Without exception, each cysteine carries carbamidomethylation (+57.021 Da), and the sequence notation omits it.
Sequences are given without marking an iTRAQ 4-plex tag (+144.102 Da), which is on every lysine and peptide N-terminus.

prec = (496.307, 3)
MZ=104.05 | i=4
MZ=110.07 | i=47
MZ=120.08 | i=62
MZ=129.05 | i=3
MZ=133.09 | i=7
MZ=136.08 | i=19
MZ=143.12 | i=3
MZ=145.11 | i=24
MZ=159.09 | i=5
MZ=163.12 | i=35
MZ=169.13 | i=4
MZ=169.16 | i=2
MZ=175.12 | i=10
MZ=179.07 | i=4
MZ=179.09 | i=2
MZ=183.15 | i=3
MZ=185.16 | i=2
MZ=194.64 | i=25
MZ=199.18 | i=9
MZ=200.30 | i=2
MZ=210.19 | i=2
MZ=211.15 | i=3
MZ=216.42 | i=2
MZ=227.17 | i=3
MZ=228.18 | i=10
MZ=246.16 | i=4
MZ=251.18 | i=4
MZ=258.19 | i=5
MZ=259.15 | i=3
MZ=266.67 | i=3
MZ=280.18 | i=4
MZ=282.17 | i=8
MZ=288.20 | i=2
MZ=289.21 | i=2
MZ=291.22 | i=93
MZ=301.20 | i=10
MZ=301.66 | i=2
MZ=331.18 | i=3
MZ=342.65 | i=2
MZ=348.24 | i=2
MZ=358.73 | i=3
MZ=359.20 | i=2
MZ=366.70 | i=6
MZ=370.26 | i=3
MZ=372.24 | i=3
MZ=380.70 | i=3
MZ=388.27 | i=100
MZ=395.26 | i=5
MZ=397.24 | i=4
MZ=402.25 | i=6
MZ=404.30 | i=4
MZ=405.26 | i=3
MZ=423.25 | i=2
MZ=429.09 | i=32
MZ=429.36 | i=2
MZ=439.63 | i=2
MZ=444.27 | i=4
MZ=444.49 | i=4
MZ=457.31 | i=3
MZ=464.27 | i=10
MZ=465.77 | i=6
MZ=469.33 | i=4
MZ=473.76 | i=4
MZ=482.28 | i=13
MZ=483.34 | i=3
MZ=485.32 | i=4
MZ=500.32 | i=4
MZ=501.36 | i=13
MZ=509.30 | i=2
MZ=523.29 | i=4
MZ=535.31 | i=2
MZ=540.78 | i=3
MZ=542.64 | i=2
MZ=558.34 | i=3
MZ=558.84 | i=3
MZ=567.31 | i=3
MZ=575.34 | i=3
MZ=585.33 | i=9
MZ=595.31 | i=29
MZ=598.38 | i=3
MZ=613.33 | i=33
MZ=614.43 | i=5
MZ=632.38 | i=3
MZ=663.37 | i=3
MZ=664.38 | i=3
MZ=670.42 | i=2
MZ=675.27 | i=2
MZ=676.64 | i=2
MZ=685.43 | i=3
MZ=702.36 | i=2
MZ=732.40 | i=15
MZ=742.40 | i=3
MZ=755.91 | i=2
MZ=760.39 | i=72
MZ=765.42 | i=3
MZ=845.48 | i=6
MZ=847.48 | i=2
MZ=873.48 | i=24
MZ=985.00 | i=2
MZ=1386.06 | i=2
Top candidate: HLSMFILLPK (0.99)
Modified residues: only the fixed ones; Chemical formula: C66[13C]6H119N15[15N]2O14S; Calculated mass: 1485.8985 Da; Bond coverage: 9 of 9; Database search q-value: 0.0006; Taxon: Homo sapiens; Precursor neutral mass: 1485.899 Da; Stretches of unproven order: none
Identified fragments: imm. M at 104.05, imm. H at 110.07, imm. F at 120.08, tag ion at 145.11, internal LP-CO at 183.15, y(2)^2 at 194.64, internal IL-CO at 199.18, internal LP at 211.15, internal IL at 227.17, y(3)^2 at 251.18, b(1) at 282.17, y(1) at 291.22, y(2)-H2O at 370.26, b(5)^2 at 380.70, y(2) at 388.27, b(2) at 395.26, b(3)-H2O at 464.27, b(3) at 482.28, y(3)-H2O at 483.34, y(3) at 501.36, a(4) at 585.33, b(4)-H2O at 595.31, b(4) at 613.33, a(5) at 732.40, b(5) at 760.39, a(6) at 845.48, b(6) at 873.48

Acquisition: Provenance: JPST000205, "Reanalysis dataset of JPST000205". Sample species: Homo sapiens. Sample details: strain: HCT116; material: cells; health: colorectal cancer; itraq mix: metastatic clone (116, 117) vs non-metastatic parent clone (114, 115). The digestion used trypsin. Data were collected on LTQ Orbitrap Velos.